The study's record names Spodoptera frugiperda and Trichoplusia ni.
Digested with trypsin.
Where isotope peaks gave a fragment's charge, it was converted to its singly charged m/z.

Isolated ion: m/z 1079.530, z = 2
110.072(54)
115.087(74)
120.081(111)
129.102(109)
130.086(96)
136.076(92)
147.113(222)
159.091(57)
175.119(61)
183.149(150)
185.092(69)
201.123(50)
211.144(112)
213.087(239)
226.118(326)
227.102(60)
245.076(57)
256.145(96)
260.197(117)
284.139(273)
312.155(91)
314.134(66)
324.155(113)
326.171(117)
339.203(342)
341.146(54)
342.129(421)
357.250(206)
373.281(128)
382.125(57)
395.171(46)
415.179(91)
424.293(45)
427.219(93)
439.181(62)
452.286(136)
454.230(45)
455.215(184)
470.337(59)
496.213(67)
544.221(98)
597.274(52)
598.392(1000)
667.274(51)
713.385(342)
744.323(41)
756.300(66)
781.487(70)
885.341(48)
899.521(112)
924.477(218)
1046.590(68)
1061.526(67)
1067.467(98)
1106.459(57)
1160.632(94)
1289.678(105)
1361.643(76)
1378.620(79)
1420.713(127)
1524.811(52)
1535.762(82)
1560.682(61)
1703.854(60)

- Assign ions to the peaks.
  147.113: y1
260.197: y2
373.281: y3
598.392: y5
899.521: y8
1046.590: y9
1160.632: y10
1289.678: y11
1420.713: y12
1703.854: y14
211.144: b2
326.171: b3
455.215: b4
1560.682: b13
129.102: y1-H2O
130.086: y1-NH3
183.149: a2
427.219: a4
312.155: int(VDP)
339.203: int(PQL)
341.146: int(DPQ)
342.129: int(PDE)
415.179: int(PWM)
439.181: int(PDEP)
452.286: int(PQLI)
454.230: int(DPQL)
544.221: int(EPWM)
756.300: int(PDEPWM)
120.081: F immonium
159.091: W immonium

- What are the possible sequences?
  1) IPDEPWMENFSVDPQLIK | 99%

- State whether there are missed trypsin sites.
  None.

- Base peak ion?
  The signal at m/z 598.392 corresponds to y5, namely the last 5 residues (PQLIK), charge 1+.

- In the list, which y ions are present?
  y1, y2, y3, y5, y8, y9, y10, y11, y12 and y14.